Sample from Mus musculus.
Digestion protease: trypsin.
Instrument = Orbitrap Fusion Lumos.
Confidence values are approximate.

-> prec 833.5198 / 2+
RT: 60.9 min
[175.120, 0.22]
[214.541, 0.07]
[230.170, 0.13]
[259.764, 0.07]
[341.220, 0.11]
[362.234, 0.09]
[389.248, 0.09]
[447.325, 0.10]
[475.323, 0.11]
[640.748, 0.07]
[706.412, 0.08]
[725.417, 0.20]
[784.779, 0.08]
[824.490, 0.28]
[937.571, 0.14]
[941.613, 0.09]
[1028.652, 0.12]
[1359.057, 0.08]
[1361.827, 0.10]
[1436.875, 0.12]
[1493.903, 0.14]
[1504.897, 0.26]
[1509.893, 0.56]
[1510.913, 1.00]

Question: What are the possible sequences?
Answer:
* (+304.21)-GLYSVLQVLLTR: 0.99

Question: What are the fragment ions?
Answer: y1 175.120, int. VLQ 341.220, b1 362.234, y3 389.248, a2 447.325, b2 475.323, b4 725.417, b5 824.490, b6 937.571, y8 941.613, y9 1028.652